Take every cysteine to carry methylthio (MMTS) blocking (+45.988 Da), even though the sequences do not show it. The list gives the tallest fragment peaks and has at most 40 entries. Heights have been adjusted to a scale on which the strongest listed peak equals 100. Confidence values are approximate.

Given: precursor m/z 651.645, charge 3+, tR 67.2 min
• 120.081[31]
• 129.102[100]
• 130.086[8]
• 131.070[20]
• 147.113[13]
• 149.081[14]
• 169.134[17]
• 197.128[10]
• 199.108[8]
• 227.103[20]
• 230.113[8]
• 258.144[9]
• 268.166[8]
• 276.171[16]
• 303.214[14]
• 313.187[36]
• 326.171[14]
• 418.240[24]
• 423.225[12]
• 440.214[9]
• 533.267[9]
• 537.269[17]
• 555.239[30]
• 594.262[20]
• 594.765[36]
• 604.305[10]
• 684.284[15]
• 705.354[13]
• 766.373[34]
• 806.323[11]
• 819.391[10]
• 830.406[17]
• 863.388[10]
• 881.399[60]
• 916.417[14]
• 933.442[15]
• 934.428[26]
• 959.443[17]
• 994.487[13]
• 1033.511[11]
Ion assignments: 129.10 y1-H2O | 881.40 y7 | 766.37 y6 | 120.08 imm F | 555.24 internal PEVND | 537.27 y4 | 959.44 b8 | 830.41 b7 | 276.17 b2 | 684.28 internal PEVNDE | 326.17 internal PEV | 147.11 y1 | 994.49 y8 | 423.23 y3 | 863.39 y7-H2O | 440.21 internal PEVN | 258.14 y2-H2O | 130.09 y1-NH3
Potential peptides:
  FKPEVNDELDTQNFEK, probability 99%
PTMs: none
Calculated monoisotopic mass: 1951.9163 Da
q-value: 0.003
Measured neutral mass: 1951.913 Da
Peptide ends: one end was not made by the enzyme

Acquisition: Species: Marchantia polymorpha. Proteins were proteolysed with trypsin. Acquisition: HCD on Orbitrap Exploris 480.